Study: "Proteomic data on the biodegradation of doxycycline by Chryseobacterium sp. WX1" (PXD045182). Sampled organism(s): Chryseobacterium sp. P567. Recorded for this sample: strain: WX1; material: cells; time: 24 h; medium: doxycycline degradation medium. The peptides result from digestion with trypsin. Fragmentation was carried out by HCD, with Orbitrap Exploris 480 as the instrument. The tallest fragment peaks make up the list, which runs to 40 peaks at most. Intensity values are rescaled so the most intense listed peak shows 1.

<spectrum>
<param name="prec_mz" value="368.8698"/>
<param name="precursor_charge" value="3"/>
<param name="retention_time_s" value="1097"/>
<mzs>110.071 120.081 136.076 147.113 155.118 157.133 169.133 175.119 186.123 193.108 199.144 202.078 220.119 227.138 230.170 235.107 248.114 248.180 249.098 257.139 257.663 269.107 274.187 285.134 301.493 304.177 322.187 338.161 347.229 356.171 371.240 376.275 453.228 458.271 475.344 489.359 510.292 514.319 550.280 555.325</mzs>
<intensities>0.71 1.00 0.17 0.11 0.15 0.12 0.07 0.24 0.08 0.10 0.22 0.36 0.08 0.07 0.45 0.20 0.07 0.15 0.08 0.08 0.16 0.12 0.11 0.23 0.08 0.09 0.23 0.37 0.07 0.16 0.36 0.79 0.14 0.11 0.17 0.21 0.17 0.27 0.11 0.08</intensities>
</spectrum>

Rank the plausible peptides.
ALHMPPSPVR
Chance of being right: 99%
Other possibilities: none close

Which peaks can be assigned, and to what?
immonium H 110.071
a2 157.133
y1 175.119
y3++ 186.123
y2 274.187
b3-H2O 304.177
b3 322.187
y3 371.240
b4 453.228
y4 458.271
b5 550.280
y5 555.325

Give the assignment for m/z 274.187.
m/z 274.187 represents y2, namely the last 2 residues (VR), charge 1+.

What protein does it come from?
Pyridoxal phosphate-dependent aminotransferase (EG352_11195, A0AAD0YW12, Chryseobacterium indologenes), residues 8 to 17; the same sequence is also encoded elsewhere (other genes: 2).